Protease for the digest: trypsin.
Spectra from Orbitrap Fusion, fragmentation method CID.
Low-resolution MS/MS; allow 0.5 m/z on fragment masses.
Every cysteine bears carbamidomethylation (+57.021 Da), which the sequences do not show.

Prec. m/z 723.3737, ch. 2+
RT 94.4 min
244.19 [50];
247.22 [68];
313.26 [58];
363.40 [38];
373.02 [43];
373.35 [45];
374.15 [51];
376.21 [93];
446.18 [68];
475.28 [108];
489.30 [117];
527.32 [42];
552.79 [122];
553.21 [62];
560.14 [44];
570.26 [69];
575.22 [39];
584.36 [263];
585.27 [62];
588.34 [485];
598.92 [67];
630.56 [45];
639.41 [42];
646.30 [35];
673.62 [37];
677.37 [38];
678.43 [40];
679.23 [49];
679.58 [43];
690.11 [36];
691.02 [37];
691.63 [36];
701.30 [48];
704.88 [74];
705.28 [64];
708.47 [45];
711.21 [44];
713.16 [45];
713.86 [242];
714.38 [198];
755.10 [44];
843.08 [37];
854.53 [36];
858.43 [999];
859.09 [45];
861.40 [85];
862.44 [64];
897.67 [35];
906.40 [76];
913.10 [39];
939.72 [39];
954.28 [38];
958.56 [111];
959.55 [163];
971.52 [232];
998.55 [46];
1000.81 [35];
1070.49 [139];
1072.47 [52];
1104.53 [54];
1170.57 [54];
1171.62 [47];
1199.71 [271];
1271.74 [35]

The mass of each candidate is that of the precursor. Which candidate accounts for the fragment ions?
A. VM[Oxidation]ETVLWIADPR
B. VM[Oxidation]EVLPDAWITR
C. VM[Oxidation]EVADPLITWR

Answer: B
How many b and y ions does each candidate match? 6 for A, 13 for B and 9 for C.

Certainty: almost certain
Identified fragments: 858.43 y7, 588.34 b5, 1199.71 y10, 971.52 y8, 714.38 precursor-H2O++, 1070.49 y9, 475.28 b4, 376.21 b3, 570.26 b5-H2O, 247.22 b2, 1170.57 b10, 1171.62 b10 M+1, 1271.74 b11, 646.30 y5